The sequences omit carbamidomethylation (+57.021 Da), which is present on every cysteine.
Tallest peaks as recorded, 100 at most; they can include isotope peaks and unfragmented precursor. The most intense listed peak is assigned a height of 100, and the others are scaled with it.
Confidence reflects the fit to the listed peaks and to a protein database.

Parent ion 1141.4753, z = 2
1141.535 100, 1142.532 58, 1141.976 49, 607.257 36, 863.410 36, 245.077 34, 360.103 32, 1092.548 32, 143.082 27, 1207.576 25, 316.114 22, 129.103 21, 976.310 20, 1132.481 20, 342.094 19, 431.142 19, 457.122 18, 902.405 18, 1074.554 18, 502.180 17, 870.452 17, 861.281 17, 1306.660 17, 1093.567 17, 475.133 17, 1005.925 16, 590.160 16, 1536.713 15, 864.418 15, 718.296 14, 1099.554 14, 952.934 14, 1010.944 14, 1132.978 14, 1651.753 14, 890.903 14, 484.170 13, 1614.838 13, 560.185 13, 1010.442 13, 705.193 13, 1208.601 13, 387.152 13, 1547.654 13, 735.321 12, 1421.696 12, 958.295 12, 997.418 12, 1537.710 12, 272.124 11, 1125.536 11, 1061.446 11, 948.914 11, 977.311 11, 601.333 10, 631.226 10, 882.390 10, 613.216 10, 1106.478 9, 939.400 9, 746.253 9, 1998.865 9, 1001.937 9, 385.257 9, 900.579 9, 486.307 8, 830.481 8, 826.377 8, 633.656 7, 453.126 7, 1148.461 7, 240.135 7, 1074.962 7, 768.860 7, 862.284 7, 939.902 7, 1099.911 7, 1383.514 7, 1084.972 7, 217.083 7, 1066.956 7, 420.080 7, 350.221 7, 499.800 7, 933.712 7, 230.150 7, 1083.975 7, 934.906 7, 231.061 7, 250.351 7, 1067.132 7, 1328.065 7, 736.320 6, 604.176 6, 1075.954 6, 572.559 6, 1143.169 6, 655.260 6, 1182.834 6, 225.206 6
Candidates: {"AAEDDEDDDVDTKKQKTDED": 0.99}
Calculated mass: 2280.9354 Da | Precursor error: +0.3 ppm | Bond coverage: 17 of 19 | Residues whose order the peaks leave open: T12-K13
Assignments: 607.257: y5 | 863.410: y7 | 245.077: y2-H2O | 360.103: y3-H2O | 1092.548: y9 | 143.082: b2 | 1207.576: y10 | 316.114: internal AED | 976.310: b9 | 1132.481: parent-H2O(2+) | 431.142: internal AEDD | 902.405: b16(2+) | 1074.554: y9-H2O | 502.180: b5 | 861.281: b8 | 1306.660: y11 | 475.133: internal DDED | 1005.925: y17(2+) | 1536.713: y13 | 864.418: y7 13C | 718.296: y6-NH3 | 952.934: b17(2+) | 1010.944: b18(2+) 13C | 1132.978: parent-H2O(2+) 13C | 1651.753: y14 | 890.903: y15(2+) | 484.170: b5-H2O | 1010.442: b18(2+) | 387.152: b4 | 1547.654: b14 | 735.321: y6 | 1421.696: y12 | 958.295: b9-H2O | 997.418: y17-NH3(2+) | 1537.710: y13 13C | 272.124: b3 | 1061.446: y18-H2O(2+) | 977.311: b9 13C | 631.226: b6 | 882.390: y15-NH3(2+) | 613.216: b6-H2O | 939.400: y16-H2O(2+) | 746.253: b7 | 1001.937: b18-NH3(2+) | 385.257: internal KKQ | 486.307: internal TKKQ | 826.377: y14(2+) | 1074.962: b19(2+) | 768.860: y13(2+) | 862.284: b8 13C | 939.902: y16-H2O(2+) 13C | 217.083: internal DT | 230.150: internal TK | 231.061: internal DD | 736.320: y6 13C

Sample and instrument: The sample was obtained from Homo sapiens. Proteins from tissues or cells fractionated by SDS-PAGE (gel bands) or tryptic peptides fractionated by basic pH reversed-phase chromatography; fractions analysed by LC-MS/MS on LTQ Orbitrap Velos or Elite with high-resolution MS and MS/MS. Conditions of this sample: clinical group: histologically normal; time: fetal; material: ovary; extract: basic reversed-phase peptide fractionation; method: basic reversed-phase fractionation, LTQ Orbitrap Elite; fraction: 13. The method of fragmentation was HCD.